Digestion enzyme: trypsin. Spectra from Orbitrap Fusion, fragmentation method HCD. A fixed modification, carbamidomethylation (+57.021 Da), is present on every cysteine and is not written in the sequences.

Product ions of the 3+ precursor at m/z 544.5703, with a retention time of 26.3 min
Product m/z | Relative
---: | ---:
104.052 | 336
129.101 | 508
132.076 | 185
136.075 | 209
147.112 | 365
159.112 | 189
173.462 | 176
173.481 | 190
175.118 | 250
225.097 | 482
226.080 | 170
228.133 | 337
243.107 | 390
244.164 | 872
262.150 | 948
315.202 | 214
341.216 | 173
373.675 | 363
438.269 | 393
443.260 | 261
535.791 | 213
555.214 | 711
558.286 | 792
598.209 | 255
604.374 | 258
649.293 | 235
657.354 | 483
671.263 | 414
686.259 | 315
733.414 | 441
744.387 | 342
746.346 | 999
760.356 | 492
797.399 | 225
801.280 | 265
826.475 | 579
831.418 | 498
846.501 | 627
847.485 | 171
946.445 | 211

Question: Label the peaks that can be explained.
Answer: 147.11 -> y1 +K | 244.16 -> y2 +P | 315.20 -> y3 +A | 443.26 -> y4 +Q | 558.29 -> y5 +D | 657.35 -> y6 +V | 744.39 -> y7 +S | 831.42 -> y8 +S | 946.45 -> y9 +D | 225.10 -> b2 +SH | 555.21 -> b5 +TDN | 686.26 -> b6 +M | 801.28 -> b7 +D | 129.10 -> y1-H2O | 104.05 -> imm. M

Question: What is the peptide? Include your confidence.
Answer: SHTDNMDSSVDQAPK
Certainty: near certain, 99%